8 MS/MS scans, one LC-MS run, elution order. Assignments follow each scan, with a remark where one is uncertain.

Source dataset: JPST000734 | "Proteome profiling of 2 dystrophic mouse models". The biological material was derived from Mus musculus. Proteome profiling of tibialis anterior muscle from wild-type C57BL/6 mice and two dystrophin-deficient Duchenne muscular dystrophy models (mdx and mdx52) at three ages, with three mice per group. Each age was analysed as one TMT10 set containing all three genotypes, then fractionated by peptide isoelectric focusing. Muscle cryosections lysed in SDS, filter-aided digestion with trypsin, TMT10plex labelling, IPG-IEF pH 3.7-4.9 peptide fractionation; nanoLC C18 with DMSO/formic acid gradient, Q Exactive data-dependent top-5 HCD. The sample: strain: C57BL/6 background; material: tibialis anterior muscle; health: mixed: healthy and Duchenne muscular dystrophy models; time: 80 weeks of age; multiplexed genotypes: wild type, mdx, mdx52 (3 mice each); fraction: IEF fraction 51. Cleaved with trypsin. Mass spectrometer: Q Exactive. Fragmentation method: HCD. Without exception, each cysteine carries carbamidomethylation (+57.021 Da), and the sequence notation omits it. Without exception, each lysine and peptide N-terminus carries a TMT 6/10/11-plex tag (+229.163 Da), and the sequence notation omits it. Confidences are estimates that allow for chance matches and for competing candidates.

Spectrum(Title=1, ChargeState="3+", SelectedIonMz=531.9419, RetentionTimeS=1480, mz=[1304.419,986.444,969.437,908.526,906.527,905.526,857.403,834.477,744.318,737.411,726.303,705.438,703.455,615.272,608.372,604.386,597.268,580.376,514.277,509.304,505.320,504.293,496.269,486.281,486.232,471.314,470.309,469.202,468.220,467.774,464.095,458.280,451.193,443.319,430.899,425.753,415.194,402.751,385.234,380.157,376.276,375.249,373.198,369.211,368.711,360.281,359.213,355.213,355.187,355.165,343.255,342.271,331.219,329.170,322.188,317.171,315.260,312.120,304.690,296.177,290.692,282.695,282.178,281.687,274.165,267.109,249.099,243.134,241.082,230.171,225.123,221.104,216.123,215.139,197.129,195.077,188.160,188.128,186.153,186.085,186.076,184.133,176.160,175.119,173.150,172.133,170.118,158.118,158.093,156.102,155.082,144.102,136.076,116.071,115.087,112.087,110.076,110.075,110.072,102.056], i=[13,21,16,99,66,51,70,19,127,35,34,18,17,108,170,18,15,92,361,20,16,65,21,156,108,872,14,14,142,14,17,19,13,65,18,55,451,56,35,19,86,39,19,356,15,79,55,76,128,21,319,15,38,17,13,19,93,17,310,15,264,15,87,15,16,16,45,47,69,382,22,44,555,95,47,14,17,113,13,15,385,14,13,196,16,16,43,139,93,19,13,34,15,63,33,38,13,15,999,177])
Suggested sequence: IQHELEEAE[Dehydrated]ER
Estimated probability: 30%
Alternatives: LQHELEEAE[Dehydrated]ER (prob. 30%); IQHELEEAEE[Dehydrated]R (prob. 30%)
Fragment annotation for the first candidate:
* 110.072 = imm(H)
* 471.314 = b2
* 415.194 = y3
* 230.171 = cleaved tag
* 369.211 = b4++
* 343.255 = b1
* 304.690 = b3++
* 175.119 = y1
* 102.056 = imm(E)
* 608.372 = b3
* 468.220 = y4-H2O
* 744.318 = y6
* 486.232 = y4
* 615.272 = y5
* 215.139 = internal-EL-CO
* 158.093 = y1-NH3
* 315.260 = a1
* 580.376 = a3
* 857.403 = y7
* 241.082 = internal-E[Dehydrated]E
* 443.319 = a2
* 425.753 = b5++
* 243.134 = internal-EL
* 249.099 = internal-HE-H2O
* 112.087 = imm(R-NH3)
* 737.411 = b4
* 726.303 = y6-H2O
* 225.123 = internal-EL-H2O
* 986.444 = y8
* 312.120 = internal-EAE[Dehydrated]
* 267.109 = internal-HE
* 597.268 = y5-H2O
* 296.177 = b3-NH3++
* 469.202 = y4-NH3

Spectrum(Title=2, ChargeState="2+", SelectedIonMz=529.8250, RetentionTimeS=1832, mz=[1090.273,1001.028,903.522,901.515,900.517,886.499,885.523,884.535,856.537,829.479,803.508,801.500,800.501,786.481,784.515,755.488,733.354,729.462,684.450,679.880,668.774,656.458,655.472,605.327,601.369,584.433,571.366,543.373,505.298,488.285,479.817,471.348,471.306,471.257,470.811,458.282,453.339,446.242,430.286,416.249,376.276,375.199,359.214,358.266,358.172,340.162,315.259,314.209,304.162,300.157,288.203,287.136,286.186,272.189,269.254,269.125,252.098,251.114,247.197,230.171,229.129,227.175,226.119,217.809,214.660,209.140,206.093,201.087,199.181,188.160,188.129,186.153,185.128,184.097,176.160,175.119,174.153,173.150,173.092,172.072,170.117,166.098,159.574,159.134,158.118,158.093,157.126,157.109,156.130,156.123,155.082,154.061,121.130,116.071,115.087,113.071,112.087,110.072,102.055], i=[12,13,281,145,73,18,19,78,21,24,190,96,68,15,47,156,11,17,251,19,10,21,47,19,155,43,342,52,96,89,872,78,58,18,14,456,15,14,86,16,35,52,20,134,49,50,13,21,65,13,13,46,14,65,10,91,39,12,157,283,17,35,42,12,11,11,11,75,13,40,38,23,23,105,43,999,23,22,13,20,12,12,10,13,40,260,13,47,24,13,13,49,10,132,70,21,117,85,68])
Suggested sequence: unknown

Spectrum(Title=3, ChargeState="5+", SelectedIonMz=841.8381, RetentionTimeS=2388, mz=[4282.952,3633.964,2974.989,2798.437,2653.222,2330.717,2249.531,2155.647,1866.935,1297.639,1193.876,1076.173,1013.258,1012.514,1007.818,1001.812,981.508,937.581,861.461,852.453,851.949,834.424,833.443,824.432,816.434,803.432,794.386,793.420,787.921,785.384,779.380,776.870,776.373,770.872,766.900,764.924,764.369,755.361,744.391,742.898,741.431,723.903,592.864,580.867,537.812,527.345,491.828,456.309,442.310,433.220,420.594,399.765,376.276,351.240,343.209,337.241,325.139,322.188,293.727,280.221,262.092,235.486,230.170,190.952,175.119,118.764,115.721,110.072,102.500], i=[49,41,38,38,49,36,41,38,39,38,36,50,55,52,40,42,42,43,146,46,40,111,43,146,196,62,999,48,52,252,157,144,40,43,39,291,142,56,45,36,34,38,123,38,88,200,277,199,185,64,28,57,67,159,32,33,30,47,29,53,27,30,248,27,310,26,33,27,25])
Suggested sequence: KNPLAAMMEEEPESARPEEGKSQDGNNAEK with an M+2 precursor
Estimated probability: 90%
Protein's organism: Mus musculus
Residues whose order the peaks leave open: K1-N2, M8-E11, P12-E19, G20-D24, G25-E29
Fragment annotation:
* 491.828 = b5++
* 230.170 = cleaved tag
* 527.345 = b6++
* 456.309 = b4++
* 351.240 = b2++
* 861.461 = y6
* 592.864 = b7++
* 834.424 = y19+++
* 376.276 = y1
* 803.432 = y11++
* 399.765 = b3++
* 852.453 = b11++ isotope
* 851.949 = b11++

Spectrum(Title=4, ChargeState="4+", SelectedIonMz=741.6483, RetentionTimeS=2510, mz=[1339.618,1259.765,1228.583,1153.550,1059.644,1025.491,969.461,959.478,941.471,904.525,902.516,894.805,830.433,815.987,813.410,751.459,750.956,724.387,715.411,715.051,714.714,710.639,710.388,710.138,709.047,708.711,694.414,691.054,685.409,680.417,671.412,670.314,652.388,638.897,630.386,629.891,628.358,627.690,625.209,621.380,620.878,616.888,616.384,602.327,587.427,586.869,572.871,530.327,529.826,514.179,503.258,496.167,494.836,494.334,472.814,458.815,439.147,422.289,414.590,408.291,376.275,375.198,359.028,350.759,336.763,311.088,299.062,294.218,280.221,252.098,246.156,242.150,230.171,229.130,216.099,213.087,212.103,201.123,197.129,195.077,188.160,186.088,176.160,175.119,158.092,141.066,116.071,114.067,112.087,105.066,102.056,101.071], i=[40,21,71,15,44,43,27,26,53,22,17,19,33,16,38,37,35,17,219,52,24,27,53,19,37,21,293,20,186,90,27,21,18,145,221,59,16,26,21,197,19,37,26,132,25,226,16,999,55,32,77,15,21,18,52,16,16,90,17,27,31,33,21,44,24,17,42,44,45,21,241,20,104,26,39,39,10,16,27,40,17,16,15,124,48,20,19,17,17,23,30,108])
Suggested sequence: unknown

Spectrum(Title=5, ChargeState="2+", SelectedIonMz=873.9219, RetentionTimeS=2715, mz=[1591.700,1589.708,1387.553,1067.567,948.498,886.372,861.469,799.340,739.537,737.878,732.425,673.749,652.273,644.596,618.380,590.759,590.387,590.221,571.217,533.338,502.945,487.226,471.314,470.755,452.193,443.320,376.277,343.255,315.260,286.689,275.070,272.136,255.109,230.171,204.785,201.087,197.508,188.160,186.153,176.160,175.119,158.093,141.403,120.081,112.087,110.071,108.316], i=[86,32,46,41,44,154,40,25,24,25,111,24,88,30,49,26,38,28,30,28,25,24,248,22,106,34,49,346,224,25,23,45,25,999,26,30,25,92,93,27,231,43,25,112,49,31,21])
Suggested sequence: IQFNESFAEM[Dioxidation]NR
Estimated probability: 90%
Protein's organism: Mus musculus
Residues whose order the peaks leave open: A8-E9, M10-N11
Fragment annotation:
* 230.171 = cleaved tag
* 343.255 = b1
* 471.314 = b2
* 175.119 = y1
* 315.260 = a1
* 886.372 = y7
* 120.081 = imm(F)
* 732.425 = b4
* 452.193 = y3
* 652.273 = y5
* 618.380 = b3
* 112.087 = imm(R-NH3)
* 1387.553 = y11-NH3
* 272.136 = y2-NH3
* 948.498 = b6
* 158.093 = y1-NH3
* 861.469 = b5
* 590.387 = a3
* 443.320 = a2
* 201.087 = internal-AE
* 799.340 = y6

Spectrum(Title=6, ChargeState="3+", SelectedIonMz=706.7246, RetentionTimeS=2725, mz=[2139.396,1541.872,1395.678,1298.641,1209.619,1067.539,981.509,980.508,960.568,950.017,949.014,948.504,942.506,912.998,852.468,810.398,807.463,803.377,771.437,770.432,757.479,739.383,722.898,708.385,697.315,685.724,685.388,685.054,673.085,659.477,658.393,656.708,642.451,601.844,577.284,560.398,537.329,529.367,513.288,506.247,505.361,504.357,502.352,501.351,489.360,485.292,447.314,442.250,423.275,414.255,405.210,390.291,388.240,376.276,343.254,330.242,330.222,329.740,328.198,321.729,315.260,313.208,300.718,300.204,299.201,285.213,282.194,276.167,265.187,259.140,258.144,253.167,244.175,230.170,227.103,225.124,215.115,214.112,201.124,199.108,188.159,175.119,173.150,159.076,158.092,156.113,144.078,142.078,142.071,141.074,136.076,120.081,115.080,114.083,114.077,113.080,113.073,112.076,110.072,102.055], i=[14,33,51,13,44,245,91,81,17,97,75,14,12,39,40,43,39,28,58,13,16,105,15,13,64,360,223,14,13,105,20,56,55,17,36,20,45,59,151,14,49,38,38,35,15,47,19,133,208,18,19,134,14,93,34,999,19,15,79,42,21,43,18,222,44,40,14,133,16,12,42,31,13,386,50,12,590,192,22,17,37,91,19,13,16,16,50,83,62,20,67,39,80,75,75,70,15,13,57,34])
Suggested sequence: M[Oxidation]EAPEIELDADLR[Methyl]K
Estimated probability: 90%
Protein's organism: Mus musculus
Residues whose order the peaks leave open: M1-E2, P4-E5, I6-E7, A10-D11, L12-R13
Fragment annotation:
* 330.242 = y3++
* 230.170 = cleaved tag
* 685.724 = prec-CH4SO+++ isotope
* 685.388 = prec-CH4SO+++
* 423.275 = y5++
* 513.288 = b3-CH4SO
* 442.250 = b2-CH4SO
* 659.477 = y3
* 739.383 = b5-CH4SO
* 376.276 = y1
* 981.509 = b7-CH4SO
* 529.367 = y2-NH3
* 771.437 = y11++
* 642.451 = y3-NH3
* 1395.678 = b11-CH4SO
* 537.329 = y7++
* 1209.619 = b9-CH4SO
* 321.729 = y3-NH3++
* 852.468 = b6-CH4SO
* 577.284 = b3
* 102.055 = imm(E)
* 1541.872 = y11
* 803.377 = b5
* 658.393 = y9++
* 960.568 = y6
* 757.479 = y4-NH3
* 265.187 = y2-NH3++
* 506.247 = b2

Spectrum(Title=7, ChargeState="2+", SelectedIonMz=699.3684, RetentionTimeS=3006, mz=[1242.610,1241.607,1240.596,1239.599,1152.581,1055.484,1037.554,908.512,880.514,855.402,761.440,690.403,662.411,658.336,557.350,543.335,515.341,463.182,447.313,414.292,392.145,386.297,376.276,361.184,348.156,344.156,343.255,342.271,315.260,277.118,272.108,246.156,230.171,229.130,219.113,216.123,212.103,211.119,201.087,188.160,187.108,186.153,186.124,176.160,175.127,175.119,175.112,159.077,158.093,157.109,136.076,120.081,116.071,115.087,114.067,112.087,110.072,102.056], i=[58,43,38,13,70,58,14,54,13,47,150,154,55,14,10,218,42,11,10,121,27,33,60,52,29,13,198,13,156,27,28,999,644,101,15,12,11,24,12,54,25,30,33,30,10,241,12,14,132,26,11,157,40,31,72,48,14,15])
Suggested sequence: IAEFAFEDAR
Estimated probability: 75%
Fragment annotation:
* 246.156 = y2
* 230.171 = cleaved tag
* 175.119 = y1
* 543.335 = b3
* 343.255 = b1
* 120.081 = imm(F)
* 315.260 = a1
* 690.403 = b4
* 761.440 = b5
* 158.093 = y1-NH3
* 414.292 = b2
* 229.130 = y2-NH3
* 1152.581 = b8
* 1055.484 = y9
* 662.411 = a4
* 908.512 = b6
* 361.184 = y3
* 112.087 = imm(R-NH3)
* 855.402 = y7
* 515.341 = a3
* 386.297 = a2
* 348.156 = internal-AEF
* 392.145 = internal-FED
* 277.118 = internal-EF
* 157.109 = y1-H2O
* 219.113 = internal-FA
* 102.056 = imm(E)
* 1037.554 = b7
* 880.514 = a6
* 344.156 = y3-NH3
* 201.087 = internal-AE
* 463.182 = internal-AFED

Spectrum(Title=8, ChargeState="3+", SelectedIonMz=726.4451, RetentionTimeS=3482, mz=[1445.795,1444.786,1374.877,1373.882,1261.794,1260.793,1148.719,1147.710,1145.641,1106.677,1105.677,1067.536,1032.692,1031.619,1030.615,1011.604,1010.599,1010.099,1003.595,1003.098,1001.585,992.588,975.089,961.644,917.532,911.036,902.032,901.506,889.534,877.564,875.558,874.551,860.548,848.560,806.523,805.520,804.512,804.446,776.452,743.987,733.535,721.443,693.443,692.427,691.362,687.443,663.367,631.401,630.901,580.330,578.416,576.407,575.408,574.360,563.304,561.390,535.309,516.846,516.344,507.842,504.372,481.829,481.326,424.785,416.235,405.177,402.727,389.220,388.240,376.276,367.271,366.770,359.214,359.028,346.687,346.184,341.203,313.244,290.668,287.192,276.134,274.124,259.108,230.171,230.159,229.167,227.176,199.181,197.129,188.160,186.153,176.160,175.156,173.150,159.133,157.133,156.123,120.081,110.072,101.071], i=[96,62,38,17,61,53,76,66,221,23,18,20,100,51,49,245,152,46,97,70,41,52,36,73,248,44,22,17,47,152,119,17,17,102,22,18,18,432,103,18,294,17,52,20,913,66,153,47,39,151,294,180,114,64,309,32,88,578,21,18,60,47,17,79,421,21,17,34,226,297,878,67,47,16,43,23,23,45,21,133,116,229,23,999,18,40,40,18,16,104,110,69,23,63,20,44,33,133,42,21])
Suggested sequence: no peptide assigned